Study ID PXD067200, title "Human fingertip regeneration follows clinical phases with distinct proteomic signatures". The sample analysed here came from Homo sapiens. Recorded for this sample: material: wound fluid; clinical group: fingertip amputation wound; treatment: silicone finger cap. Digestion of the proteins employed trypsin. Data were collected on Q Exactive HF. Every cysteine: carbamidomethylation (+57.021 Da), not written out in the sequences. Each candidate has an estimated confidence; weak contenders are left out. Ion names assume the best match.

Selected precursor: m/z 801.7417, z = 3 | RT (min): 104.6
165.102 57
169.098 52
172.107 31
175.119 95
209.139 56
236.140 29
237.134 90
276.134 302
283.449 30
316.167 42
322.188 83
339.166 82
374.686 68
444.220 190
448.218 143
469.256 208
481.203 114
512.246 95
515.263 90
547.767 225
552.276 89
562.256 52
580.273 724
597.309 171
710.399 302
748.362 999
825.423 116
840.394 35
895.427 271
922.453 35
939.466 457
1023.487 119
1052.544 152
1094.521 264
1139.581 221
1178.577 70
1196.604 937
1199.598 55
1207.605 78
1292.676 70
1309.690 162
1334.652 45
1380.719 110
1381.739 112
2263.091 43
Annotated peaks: y1 +R (175.12); y2 +F (322.19); y3 +F (469.26); y4 +Q (597.31); y5 +L (710.40); y6 +D (825.42); y7 +N (939.47); y8 +L (1052.54); y9 +S (1139.58); y10 +G (1196.60); y11 +L (1309.69); y12 +A (1380.72); b2 +HV (237.13); b4 +ED (481.20); b5 +V (580.27); b6++ +P (339.17); b7 +A (748.36); b7++ (374.69); b8 +F (895.43); b8++ (448.22); b9 +Q (1023.49); b9++ (512.25); b10 +A (1094.52); b10++ (547.77); b11 +L (1207.61); y7-NH3 (922.45); y10-H2O (1178.58); y11-NH3 (1292.68); b5-H2O (562.26); b13-NH3 (1334.65); a2 (209.14); a5 (552.28); internal-PA (169.10); internal-FQ (276.13); internal-PAF (316.17); internal-PAFQ (444.22); internal-PAFQA (515.26)
Top hit: HVEDVPAFQALGSLNDLQFFR
Match probability: 0.99
Could also be: n/a
Mods: none
Precursor mass error: +0.6 ppm
Matched intensity: 95%
Cleavages seen: 18 of 20
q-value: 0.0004
Source protein: Zinc-alpha-2-glycoprotein (AZGP1, P25311)
Residues: 40-60
Protein's organism: Homo sapiens
Observed mass: 2402.203 Da